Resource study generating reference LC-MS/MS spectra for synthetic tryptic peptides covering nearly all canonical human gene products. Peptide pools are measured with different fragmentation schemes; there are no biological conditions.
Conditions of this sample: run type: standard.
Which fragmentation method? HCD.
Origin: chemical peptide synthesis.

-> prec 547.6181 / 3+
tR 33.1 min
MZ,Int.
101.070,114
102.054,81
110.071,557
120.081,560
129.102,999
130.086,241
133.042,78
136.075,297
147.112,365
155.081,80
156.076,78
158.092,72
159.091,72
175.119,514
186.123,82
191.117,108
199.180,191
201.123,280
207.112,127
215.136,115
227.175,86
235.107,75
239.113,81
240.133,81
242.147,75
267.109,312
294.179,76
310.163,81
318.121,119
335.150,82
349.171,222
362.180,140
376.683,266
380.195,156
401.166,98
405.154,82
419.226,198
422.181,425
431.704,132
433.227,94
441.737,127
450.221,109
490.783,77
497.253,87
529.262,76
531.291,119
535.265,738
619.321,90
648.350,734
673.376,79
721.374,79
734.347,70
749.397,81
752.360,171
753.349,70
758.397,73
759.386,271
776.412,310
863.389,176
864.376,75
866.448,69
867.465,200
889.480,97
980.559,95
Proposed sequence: HELKEDIQLLSC(+57.02)R
Est. probability: 99%
Alternatives: n/a
Mods: carbamidomethylation on C12; Theoretical neutral mass: 1639.8352 Da; Mass error: -1.7 ppm; Bonds covered: 9 of 12; Neutral mass: 1639.832 Da; Order not shown by the fragments: H1-E2, K4-D6
Identified fragments: y1 175.119 | y2 335.150 | y3 422.181 | y4 535.265 | y5 648.350 | y6 776.412 | b2 267.109 | b3 380.195 | b6 752.360 | b6++ 376.683 | b7++ 433.227 | b8++ 497.253 | y1-NH3 158.092 | y2-NH3 318.121 | y3-NH3 405.154 | y6-H2O 758.397 | y6-NH3 759.386 | b3-H2O 362.180 | b5-H2O 619.321 | b5-H2O++ 310.163 | b6-H2O 734.347 | a2 239.113 | LL-CO internal 199.180 | LS internal 201.123 | LL internal 227.175 | immonium Q 101.070 | immonium E 102.054 | immonium H 110.071 | immonium C(cam) 133.042